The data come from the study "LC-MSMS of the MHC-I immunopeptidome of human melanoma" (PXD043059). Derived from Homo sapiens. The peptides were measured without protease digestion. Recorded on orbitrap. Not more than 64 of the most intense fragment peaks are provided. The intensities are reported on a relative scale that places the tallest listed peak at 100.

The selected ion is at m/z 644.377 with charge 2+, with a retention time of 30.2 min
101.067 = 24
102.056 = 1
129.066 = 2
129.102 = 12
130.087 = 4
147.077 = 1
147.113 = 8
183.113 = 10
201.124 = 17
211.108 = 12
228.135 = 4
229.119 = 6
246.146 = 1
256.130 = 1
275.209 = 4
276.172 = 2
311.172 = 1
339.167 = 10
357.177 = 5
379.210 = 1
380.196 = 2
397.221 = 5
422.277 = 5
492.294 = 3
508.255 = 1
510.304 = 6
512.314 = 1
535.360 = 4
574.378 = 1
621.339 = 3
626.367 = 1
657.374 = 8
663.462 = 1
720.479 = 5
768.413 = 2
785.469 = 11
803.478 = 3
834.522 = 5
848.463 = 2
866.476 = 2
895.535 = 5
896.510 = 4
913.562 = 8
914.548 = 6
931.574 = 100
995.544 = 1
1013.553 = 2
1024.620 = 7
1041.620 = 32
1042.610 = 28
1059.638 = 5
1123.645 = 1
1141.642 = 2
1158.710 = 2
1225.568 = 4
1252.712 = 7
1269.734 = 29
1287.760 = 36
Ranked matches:
1) EVQPNGKIFKK	99%
Mods: none
Theoretical neutral mass: 1286.7347 Da
Backbone bonds with an ion: 10 of 10
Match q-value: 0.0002
From protein: Fatty acid CoA ligase Acsl3 (ACSL3, O95573)
Residues: 116-126
Fragment annotation:
101.067 = 24 <none>
102.056 = 1 <a1>
129.066 = 2 <none>
129.102 = 12 <y1-H2O>
130.087 = 4 <y1-NH3>
147.077 = 1 <none>
147.113 = 8 <y1>
183.113 = 10 <none>
201.124 = 17 <a2>
211.108 = 12 <b2-H2O>
228.135 = 4 <internal VQ>
229.119 = 6 <b2>
246.146 = 1 <none>
256.130 = 1 <none>
275.209 = 4 <y2>
276.172 = 2 <internal FK>
311.172 = 1 <none>
339.167 = 10 <b3-H2O>
357.177 = 5 <b3>
379.210 = 1 <none>
380.196 = 2 <none>
397.221 = 5 <internal PNGK>
422.277 = 5 <y3>
492.294 = 3 <none>
508.255 = 1 <none>
510.304 = 6 <internal PNGKI>
512.314 = 1 <none>
535.360 = 4 <y4>
574.378 = 1 <none>
621.339 = 3 <none>
626.367 = 1 <none>
657.374 = 8 <internal PNGKIF>
663.462 = 1 <y5>
720.479 = 5 <y6>
768.413 = 2 <none>
785.469 = 11 <none>
803.478 = 3 <none>
834.522 = 5 <y7>
848.463 = 2 <b8-H2O>
866.476 = 2 <b8>
895.535 = 5 <none>
896.510 = 4 <none>
913.562 = 8 <none>
914.548 = 6 <y8-NH3>
931.574 = 100 <y8>
995.544 = 1 <b9-H2O>
1013.553 = 2 <b9>
1024.620 = 7 <none>
1041.620 = 32 <none>
1042.610 = 28 <y9-NH3>
1059.638 = 5 <y9>
1123.645 = 1 <none>
1141.642 = 2 <b10>
1158.710 = 2 <y10>
1225.568 = 4 <none>
1252.712 = 7 <none>
1269.734 = 29 <none>
1287.760 = 36 <none>